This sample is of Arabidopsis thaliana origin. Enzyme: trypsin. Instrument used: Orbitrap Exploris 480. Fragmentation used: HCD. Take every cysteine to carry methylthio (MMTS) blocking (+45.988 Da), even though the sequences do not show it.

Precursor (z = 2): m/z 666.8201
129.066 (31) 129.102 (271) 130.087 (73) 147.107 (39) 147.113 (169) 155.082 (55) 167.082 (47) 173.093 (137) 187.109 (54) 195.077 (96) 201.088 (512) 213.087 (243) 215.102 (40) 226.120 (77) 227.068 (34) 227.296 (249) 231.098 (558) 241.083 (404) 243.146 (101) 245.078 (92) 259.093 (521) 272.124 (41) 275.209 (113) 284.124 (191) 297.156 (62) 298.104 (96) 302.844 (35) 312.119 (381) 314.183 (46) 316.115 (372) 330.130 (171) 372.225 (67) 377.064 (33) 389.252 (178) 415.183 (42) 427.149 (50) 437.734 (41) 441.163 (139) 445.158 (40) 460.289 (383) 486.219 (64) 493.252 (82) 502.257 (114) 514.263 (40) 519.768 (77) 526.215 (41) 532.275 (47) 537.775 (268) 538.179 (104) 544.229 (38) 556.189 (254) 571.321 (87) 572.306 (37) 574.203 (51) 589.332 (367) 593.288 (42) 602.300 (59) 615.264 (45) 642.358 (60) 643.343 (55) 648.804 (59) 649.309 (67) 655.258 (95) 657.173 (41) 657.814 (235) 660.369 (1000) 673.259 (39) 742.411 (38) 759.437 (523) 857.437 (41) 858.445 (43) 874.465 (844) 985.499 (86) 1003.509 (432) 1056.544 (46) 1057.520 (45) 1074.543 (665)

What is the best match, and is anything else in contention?
EEAEDVAEANKK 0.99

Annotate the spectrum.
129.102 [y1-H2O]; 130.087 [y1-NH3]; 147.113 [y1]; 173.093 [int(EA-CO)]; 187.109 [int(DV-CO)]; 201.088 [int(EA)]; 215.102 [int(DV)]; 227.068 [int(ED-H2O)]; 231.098 [a2]; 241.083 [b2-H2O]; 243.146 [int(NK)]; 245.078 [int(ED)]; 259.093 [b2]; 272.124 [int(AEA)]; 275.209 [y2]; 298.104 [int(AED-H2O)]; 312.119 [b3-H2O]; 314.183 [int(ANK)]; 316.115 [int(AED)]; 330.130 [b3]; 372.225 [y3-NH3]; 389.252 [y3]; 415.183 [int(AEDV)]; 437.734 [y8++]; 441.163 [b4-H2O]; 445.158 [int(EAED)]; 460.289 [y4]; 493.252 [y9-H2O++]; 502.257 [y9++]; 537.775 [y10++]; 556.189 [b5-H2O]; 571.321 [y5-H2O]; 572.306 [y5-NH3]; 574.203 [b5]; 589.332 [y5]; 593.288 [y11-H2O++]; 602.300 [y11++]; 642.358 [y6-H2O]; 643.343 [y6-NH3]; 655.258 [b6-H2O]; 657.814 [precursor-H2O++]; 660.369 [y6]; 742.411 [y7-NH3]; 759.437 [y7]; 857.437 [y8-NH3]; 858.445 [y8-NH3 isotope]; 874.465 [y8]; 985.499 [y9-H2O]; 1003.509 [y9]; 1056.544 [y10-H2O]; 1057.520 [y10-NH3]; 1074.543 [y10]

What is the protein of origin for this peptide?
T10O22.4 (Q9LM39), residues 108 to 119 (shared; other genes: 4).

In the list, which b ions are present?
b2, b3 and b5.